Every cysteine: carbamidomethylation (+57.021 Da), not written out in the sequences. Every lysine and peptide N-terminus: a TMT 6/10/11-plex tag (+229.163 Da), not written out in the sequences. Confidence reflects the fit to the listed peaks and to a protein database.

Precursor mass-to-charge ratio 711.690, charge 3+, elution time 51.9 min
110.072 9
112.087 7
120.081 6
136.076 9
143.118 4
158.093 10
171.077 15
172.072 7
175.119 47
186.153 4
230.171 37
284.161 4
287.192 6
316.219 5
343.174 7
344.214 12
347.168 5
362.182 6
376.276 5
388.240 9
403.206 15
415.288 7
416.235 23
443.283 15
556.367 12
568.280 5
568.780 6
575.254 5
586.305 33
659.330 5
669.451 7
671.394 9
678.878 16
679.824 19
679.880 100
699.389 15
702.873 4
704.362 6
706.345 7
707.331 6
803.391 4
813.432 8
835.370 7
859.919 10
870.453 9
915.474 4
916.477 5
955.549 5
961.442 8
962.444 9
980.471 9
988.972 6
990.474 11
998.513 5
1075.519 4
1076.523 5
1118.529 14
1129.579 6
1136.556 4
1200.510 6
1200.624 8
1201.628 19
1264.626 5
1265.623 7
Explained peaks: 175.119 (y1+ +R), 347.168 (y3+ +GD), 362.182 (y6++ +GYR), 568.280 (y10++), 287.192 (b1+ +G), 416.235 (b2+ +E), 586.305 (b4+ +P[Oxidation]G), 699.389 (b5+ +L), 813.432 (b6+ +N), 870.453 (b7+ +G), 998.513 (b8+ +Q), 158.093 (y1-NH3+), 835.370 (y7-NH3+), 1118.529 (y10-NH3+), 388.240 (a2+), 671.394 (a5+), 284.161 (P[Oxidation]GL internal), 112.087 (imm R-NH3), 136.076 (imm Y), 230.171 (whole tag), 568.780 (y10++ 13C)
First choice: GEP[Oxidation]GLNGQP[Oxidation]GLEGYRGDR 75%; none of these 25%

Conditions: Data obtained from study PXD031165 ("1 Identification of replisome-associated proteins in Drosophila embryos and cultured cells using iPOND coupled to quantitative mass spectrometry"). The sample comes from Drosophila melanogaster. Sample details: extract: iPOND streptavidin pull-down of EdU-labelled nascent chromatin; multiplexed conditions: EdU pulse and thymidine chase replicates. Cleaved with trypsin. Peptide fragmentation: HCD.